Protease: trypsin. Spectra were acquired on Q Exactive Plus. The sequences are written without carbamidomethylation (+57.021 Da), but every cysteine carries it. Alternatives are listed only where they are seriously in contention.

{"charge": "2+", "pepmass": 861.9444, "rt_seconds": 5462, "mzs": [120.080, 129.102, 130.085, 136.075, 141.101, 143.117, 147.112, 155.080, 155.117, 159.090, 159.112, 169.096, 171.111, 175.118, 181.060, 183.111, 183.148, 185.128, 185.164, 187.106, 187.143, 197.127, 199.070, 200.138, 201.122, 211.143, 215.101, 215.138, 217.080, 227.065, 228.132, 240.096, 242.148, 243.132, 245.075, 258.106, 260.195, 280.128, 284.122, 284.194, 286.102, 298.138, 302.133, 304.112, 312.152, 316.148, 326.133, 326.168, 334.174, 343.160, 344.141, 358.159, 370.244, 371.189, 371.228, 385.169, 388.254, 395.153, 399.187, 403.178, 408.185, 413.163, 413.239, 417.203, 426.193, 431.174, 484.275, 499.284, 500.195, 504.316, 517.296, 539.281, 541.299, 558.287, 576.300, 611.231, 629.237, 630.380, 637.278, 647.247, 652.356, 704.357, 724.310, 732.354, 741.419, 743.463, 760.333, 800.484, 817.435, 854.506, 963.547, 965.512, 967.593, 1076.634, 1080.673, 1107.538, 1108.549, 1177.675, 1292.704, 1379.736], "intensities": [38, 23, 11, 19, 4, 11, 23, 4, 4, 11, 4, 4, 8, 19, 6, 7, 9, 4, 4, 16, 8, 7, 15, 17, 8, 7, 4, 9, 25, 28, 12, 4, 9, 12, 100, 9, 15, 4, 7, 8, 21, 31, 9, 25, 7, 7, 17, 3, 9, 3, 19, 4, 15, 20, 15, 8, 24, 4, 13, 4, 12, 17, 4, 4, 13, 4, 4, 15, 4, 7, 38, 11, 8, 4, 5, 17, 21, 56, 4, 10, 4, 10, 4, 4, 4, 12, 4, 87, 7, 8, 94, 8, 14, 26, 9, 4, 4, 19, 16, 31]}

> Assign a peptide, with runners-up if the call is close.
EDVSDTLYGILEQLK
Confidence in the match: 99%

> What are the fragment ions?
y1 (147.112), y2 (260.195), y3 (388.254), y4 (517.296), y5 (630.380), y6 (743.463), y7 (800.484), y8 (963.547), y9 (1076.634), y10 (1177.675), y11 (1292.704), y12 (1379.736), b2 (245.075), b3 (344.141), b4 (431.174), b6 (647.247), b7 (760.333), y1-H2O (129.102), y1-NH3 (130.085), y3-H2O (370.244), y3-NH3 (371.228), y4-H2O (499.284), b2-H2O (227.065), b3-H2O (326.133), b4-H2O (413.163), b6-H2O (629.237), a2 (217.080), a3 (316.148), a4 (403.178), internal GI-CO (143.117), internal VS-CO (159.112), internal VS-H2O (169.096), internal GI (171.111), internal VS (187.106), internal TL-CO (187.143), internal TL-H2O (197.127), internal DV (215.101), internal TL (215.138), internal EQ-H2O (240.096), internal QL (242.148), internal LE (243.132), internal EQ (258.106), internal DVS-H2O (284.122), internal GIL (284.194), internal SDT-H2O (286.102), internal DVS (302.133), internal SDT (304.112), internal LYG (334.174), internal LEQ (371.189), internal GILE (413.239), internal ILEQ (484.275), immonium Y (136.075)

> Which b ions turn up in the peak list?
b2, b3, b4, b6 and b7.

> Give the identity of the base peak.
The m/z 245.075 peak is b2, meaning the first 2 residues (ED), charge 1+.